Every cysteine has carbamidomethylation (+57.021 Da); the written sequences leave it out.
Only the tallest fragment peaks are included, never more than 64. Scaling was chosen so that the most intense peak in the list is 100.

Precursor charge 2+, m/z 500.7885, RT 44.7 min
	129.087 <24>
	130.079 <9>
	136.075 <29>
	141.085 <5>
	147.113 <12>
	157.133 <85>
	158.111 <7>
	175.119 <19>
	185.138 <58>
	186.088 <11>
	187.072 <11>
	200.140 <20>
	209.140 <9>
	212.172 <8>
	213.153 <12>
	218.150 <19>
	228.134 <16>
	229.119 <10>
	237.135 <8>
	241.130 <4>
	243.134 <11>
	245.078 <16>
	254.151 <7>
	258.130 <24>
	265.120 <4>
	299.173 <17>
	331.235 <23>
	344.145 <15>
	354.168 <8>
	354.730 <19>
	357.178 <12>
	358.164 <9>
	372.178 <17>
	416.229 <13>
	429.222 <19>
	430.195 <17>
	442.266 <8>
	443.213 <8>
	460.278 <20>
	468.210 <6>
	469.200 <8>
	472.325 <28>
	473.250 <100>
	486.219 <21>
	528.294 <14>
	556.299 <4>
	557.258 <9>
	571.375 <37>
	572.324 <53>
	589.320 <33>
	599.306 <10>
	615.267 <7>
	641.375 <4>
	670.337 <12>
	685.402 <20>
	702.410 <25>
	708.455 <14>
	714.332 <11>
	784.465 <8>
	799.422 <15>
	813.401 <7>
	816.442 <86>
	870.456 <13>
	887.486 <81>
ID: IANLEELAK (prob. 99%)
Modifications: none
Formula: C44H77N11O15
Matched intensity: 42%
Backbone bonds with an ion: 8 of 8
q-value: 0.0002
Source protein: Peptidase M48 domain-containing protein (BruAb1_0921, Q57DJ9)
Order not shown by the fragments: none
Annotation:
| m/z | ion |
|---|---|
| 147.11 | y1 |
| 157.13 | a2 |
| 200.14 | y2-H2O |
| 218.15 | y2 |
| 299.17 | b3 |
| 331.24 | y3 |
| 354.17 | int(LEE-H2O) |
| 357.18 | int(NLE) |
| 372.18 | int(LEE) |
| 442.27 | y4-H2O |
| 443.21 | int(EELA) |
| 460.28 | y4 |
| 486.22 | int(NLEE) |
| 589.32 | y5 |
| 670.34 | b6 |
| 702.41 | y6 |
| 799.42 | y7-NH3 |
| 816.44 | y7 |
| 870.46 | y8-NH3 |
| 887.49 | y8 |

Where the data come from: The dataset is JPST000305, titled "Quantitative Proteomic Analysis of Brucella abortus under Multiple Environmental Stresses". The specimen is from Brucella abortus. Sample details: strain: 104-M; material: cells. Proteolysis: trypsin. The data come from Q Exactive.